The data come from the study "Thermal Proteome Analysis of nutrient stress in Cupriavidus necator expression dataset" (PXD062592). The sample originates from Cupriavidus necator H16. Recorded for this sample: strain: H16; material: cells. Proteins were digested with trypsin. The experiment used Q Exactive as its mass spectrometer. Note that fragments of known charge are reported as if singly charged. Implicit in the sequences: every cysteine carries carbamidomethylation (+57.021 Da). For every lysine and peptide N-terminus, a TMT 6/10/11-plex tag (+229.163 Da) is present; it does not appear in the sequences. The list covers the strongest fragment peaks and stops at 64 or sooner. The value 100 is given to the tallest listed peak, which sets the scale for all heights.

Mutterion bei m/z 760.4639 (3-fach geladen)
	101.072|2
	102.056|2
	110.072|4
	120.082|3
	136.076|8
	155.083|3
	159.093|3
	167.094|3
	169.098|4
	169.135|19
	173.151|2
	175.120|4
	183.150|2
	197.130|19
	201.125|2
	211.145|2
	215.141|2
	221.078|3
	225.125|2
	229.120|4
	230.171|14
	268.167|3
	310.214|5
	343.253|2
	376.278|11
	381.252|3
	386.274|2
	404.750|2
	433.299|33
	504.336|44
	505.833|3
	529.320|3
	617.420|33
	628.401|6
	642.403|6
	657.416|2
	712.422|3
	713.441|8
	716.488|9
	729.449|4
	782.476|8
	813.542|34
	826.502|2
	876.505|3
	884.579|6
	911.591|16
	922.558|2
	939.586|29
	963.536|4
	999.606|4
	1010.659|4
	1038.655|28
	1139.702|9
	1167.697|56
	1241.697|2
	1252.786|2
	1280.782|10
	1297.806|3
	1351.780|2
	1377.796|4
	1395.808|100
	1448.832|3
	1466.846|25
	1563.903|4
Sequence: RIETPLVELDAPVIAGK [secure, 99%]
Mods: only the fixed ones | Elemental formula: C98[13C]8H181N23[15N]2O29 | Calculated mass: 2278.3666 Da | Intensity explained: 87% | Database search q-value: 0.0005 | From protein: Uracil phosphoribosyltransferase (upp, Q0KD57) | Neutral mass: 2278.370 Da | Stretches of unproven order: I2-E3
Interpreted peaks:
1395.808 b10+
1167.697 b8+
504.336 y3+
813.542 y6+
433.299 y2+
617.420 y4+
939.586 b6+
1038.655 b7+
1466.846 b11+
197.130 PV internal
169.135 PV-CO internal
911.591 a6+
230.171 cleaved tag
376.278 y1+
1280.782 b9+
716.488 y5+
1139.702 a8+
628.401 b3+
884.579 y7+
310.214 PLV internal
729.449 b4+
1563.903 b12+
999.606 y8+
1010.659 a7+
229.120 VE internal
1377.796 b10-H2O+
169.098 AP internal
268.167 APV internal
1448.832 b11-H2O+
712.422 b4-NH3+
381.252 APVI internal
102.056 immonium E
1252.786 a9+
826.502 b5+
922.558 b6-NH3+
183.150 PL-CO internal
404.750 b5-H2O++
386.274 b1+
201.125 VE-CO internal
211.145 PL internal